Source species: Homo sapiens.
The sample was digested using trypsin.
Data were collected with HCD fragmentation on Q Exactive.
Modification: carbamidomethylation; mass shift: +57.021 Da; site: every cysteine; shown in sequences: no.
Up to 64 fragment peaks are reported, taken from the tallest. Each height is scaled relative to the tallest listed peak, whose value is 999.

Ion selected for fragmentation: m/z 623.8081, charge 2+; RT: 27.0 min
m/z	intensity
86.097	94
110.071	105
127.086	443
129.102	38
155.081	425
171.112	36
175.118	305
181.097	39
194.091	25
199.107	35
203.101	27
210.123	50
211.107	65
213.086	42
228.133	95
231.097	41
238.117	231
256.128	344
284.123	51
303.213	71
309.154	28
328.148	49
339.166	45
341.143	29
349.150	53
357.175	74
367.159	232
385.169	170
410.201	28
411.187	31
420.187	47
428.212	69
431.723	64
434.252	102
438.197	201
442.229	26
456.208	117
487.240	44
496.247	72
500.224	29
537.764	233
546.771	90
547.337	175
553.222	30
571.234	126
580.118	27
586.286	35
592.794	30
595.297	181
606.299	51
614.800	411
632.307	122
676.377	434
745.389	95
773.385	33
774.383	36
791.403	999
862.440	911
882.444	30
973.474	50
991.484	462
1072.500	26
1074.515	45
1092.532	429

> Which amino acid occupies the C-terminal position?
The residue is arginine (R).

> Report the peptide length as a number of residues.
It contains 11 residues.

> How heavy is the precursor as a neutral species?
1245.602 Da, found by subtracting 1.00728 from the m/z and multiplying the difference by 2.

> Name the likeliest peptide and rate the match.
GPTEADELMKR
Posterior probability: 0.99
Competing matches: none

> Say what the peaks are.
175.118 = y1 +R | 303.213 = y2 +K | 434.252 = y3 +M | 547.337 = y4 +L | 676.377 = y5 +E | 791.403 = y6 +D | 862.440 = y7 +A | 431.723 = y7^2+ | 991.484 = y8 +E | 496.247 = y8^2+ | 1092.532 = y9 +T | 546.771 = y9^2+ | 595.297 = y10^2+ +P | 155.081 = b2 +GP | 256.128 = b3 +T | 385.169 = b4 +E | 456.208 = b5 +A | 571.234 = b6 +D | 1072.500 = b10 | 773.385 = y6-H2O | 774.383 = y6-NH3 | 973.474 = y8-H2O | 487.240 = y8-H2O^2+ | 1074.515 = y9-H2O | 537.764 = y9-H2O^2+ | 586.286 = y10-H2O^2+ | 238.117 = b3-H2O | 367.159 = b4-H2O | 438.197 = b5-H2O | 553.222 = b6-H2O | 127.086 = a2 | 228.133 = a3 | 357.175 = a4 | 428.212 = a5 | 614.800 = prec-H2O^2+ | 171.112 = int PT-CO | 181.097 = int PT-H2O | 199.107 = int PT | 203.101 = int TE-CO | 213.086 = int TE-H2O | 231.097 = int TE | 328.148 = int PTE | 86.097 = L/I immonium

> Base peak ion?
m/z 791.403 is labelled y6, which refers to the last 6 residues (DELMKR), charge 1+.

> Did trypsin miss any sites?
Yes, 1; the enzyme did not cut after K10.

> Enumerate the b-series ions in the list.
b2, b3, b4, b5, b6 and b10.